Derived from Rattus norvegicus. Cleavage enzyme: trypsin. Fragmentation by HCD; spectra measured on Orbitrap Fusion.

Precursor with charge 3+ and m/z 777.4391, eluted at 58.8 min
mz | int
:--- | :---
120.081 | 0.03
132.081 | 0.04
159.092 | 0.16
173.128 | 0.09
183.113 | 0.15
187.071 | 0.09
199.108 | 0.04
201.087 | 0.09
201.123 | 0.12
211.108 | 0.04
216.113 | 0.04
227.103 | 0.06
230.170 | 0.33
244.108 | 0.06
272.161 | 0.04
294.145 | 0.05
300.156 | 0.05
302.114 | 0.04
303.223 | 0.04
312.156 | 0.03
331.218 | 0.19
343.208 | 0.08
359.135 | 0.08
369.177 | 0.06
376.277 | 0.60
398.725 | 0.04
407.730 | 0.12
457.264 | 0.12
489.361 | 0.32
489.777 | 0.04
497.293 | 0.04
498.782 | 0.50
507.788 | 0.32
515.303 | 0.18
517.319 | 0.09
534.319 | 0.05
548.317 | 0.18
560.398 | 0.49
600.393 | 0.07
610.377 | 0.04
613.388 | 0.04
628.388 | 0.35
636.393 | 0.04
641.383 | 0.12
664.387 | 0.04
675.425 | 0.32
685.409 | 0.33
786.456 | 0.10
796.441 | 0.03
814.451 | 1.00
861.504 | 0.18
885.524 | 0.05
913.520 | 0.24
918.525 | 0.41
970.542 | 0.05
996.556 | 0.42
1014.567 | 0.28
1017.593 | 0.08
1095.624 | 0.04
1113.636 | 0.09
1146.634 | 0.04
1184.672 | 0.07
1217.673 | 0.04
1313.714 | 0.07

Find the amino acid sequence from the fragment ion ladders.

Precursor record: m/z 777.4391 | charge 3+ | neutral mass 2329.295 Da.

y-ion ladder, read starting at the C-terminus, from H2O plus a proton (19.018):
y1 376.277: +357.259 = K(+229.16)
y2 489.361: +113.084 = L/I
y3 560.398: +71.037 = A
y4 675.425: +115.027 = D
y5 861.504: +186.079 = W
y6 918.525: +57.021 = G
y7 1017.593: +99.068 = V
y8 1146.634: +129.041 = E
y9 1217.673: +71.039 = A
The whole peptide (MH+) lies 1112.63 above the last y ion, matching a gap, not read here

b series, read from the N-terminus, beginning at a proton (1.007):
b1 331.218: +330.211 = T with the terminal +229.16
b3 515.303: +184.085 = a gap, perhaps P + S
b4 628.388: +113.085 = L/I
b5 685.409: +57.021 = G
b6 814.451: +129.042 = E
b7 913.520: +99.069 = V
b8 1014.567: +101.047 = T
b9 1113.636: +99.069 = V
b10 1184.672: +71.036 = A
b11 1313.714: +129.042 = E

The steps fix [+229.1629]-T[184.085]LGEVTVAEVGWDALK[+229.1629], where a mass stands for residues that they leave open. L is written for L/I.

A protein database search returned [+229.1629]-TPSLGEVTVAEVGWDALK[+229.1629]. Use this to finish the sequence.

Gap 184.085 -> PS (184.085)
The whole peptide comes to 2329.294 Da, against 2329.295 measured.

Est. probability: 0.99
Ions assigned: 376.277 (y1) | 489.361 (y2) | 560.398 (y3) | 675.425 (y4) | 861.504 (y5) | 918.525 (y6) | 1017.593 (y7) | 1146.634 (y8) | 1217.673 (y9) | 331.218 (b1) | 515.303 (b3) | 628.388 (b4) | 685.409 (b5) | 814.451 (b6) | 913.520 (b7) | 1014.567 (b8) | 1113.636 (b9) | 1184.672 (b10) | 1313.714 (b11) | 497.293 (b3-H2O) | 610.377 (b4-H2O) | 796.441 (b6-H2O) | 996.556 (b8-H2O) | 1095.624 (b9-H2O) | 303.223 (a1) | 600.393 (a4) | 786.456 (a6) | 885.524 (a7) | 173.128 (int(SL-CO)) | 183.113 (int(SL-H2O)) | 187.071 (int(GE)) | 201.087 (int(AE)) | 201.123 (int(SL)) | 216.113 (int(GW-CO)) | 244.108 (int(GW)) | 272.161 (int(TVA)) | 300.156 (int(LGE)) | 302.114 (int(WD)) | 359.135 (int(GWD)) | 159.092 (Imm-W) | 230.170 (intact tag)